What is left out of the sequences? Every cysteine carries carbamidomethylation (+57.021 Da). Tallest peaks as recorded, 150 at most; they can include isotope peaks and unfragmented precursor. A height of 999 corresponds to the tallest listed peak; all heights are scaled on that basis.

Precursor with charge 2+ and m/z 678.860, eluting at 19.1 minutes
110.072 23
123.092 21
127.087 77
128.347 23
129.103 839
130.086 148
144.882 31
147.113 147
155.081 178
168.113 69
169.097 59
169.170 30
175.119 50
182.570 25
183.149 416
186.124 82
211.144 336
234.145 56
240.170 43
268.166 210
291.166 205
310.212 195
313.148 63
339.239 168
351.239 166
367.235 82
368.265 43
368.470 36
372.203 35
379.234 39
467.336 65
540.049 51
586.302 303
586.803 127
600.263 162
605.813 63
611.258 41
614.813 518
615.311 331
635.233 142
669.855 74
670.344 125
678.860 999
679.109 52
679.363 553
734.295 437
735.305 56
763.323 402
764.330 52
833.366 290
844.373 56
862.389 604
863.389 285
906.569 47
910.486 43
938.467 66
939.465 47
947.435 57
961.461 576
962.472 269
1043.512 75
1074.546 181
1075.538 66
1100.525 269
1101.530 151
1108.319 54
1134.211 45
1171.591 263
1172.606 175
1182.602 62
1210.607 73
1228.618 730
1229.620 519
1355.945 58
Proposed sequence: KGPLVVYGTEGSK and a sodium ion in place of a proton (+21.982 Da), position not fixed by the fragments (confidence 0.90)
Observed mass: 1355.705 Da
Marked peaks:
678.860: precursor++
129.103: y1-H2O
1228.618: y12
862.389: y8
961.461: y9
679.363: precursor++ isotope
1229.620: y12 isotope
614.813: y12++
183.149: internal PL-CO
763.323: y7
211.144: internal PL
615.311: y12++ isotope
586.302: y11++
863.389: y8 isotope
962.472: y9 isotope
1171.591: y11
268.166: internal GPL
291.166: y3
310.212: internal PLV
1074.546: y10
155.081: internal GP
600.263: y6
130.086: y1-NH3
147.113: y1
586.803: y11++ isotope
670.344: precursor-NH3++
367.235: internal GPLV
186.124: b2
127.087: internal GP-CO
669.855: precursor-H2O++
1210.607: b12
168.113: b2-H2O
605.813: b12++
169.097: b2-NH3
844.373: y8-H2O
234.145: y2
764.330: y7 isotope
379.234: b7++

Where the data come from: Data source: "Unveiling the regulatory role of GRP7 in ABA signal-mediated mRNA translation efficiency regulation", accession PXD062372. The specimen is from Arabidopsis thaliana. The protease here was trypsin. These are HCD spectra.